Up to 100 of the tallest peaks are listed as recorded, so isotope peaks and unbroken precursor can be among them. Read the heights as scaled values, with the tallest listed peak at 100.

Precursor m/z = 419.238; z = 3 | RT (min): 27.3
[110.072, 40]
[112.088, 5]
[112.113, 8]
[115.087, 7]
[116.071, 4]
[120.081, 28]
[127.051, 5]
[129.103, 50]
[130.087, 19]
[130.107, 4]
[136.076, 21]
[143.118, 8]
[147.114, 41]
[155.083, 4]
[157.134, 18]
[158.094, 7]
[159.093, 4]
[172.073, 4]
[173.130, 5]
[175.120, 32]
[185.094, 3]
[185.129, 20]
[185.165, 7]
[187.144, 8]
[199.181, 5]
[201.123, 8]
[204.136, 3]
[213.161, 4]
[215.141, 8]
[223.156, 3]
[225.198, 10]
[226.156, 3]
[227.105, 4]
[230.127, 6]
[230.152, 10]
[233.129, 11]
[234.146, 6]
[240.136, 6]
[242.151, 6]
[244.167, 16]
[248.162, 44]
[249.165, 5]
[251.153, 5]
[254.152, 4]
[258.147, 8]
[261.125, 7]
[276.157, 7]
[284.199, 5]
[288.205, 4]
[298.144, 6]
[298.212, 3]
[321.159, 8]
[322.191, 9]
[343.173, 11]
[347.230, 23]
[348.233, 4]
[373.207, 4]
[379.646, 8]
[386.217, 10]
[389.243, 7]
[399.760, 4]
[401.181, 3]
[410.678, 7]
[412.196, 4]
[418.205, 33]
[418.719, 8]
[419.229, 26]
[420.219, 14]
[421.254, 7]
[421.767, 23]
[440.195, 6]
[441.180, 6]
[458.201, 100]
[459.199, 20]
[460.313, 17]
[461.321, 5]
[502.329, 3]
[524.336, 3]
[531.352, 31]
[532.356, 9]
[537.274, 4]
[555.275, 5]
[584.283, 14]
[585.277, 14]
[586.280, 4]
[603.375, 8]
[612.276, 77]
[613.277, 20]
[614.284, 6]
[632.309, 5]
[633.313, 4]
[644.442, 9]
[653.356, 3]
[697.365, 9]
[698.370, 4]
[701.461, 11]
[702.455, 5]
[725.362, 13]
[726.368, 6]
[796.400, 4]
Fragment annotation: 147.114 is y1 +K, 248.162 is y2 +T, 347.230 is y3 +V, 460.313 is y4 +L, 531.352 is y5 +A, 644.442 is y6 +L, 701.461 is y7 +G, 399.760 is y8^2+ +P, 343.173 is b3 +RGE, 458.201 is b4 +D, 612.276 is b6 +PG, 725.362 is b7 +L, 796.400 is b8 +A, 129.103 is y1-H2O, 130.087 is y1-NH3, 230.152 is y2-H2O, 116.071 is y2-NH3^2+, 440.195 is b4-H2O, 584.283 is a6, 697.365 is a7, 242.151 is internal-GLA, 284.199 is internal-ALV, 298.212 is internal-LAL, 112.088 is imm R-NH3, 130.107 is y1-H2O 13C, 249.165 is y2 13C, 348.233 is y3 13C, 461.321 is y4 13C, 532.356 is y5 13C, 613.277 is b6 13C, 614.284 is b6 13C2, 698.370 is a7 13C, 726.368 is b7 13C
Assignment: RGEDPGLALVTK (near certain)
Chemical formula: C54H94N16O18
Monoisotopic mass: 1254.6932 Da
Explained intensity: 48%
Measured neutral mass: 1254.692 Da

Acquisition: Digestion was done with trypsin. The method of fragmentation was HCD.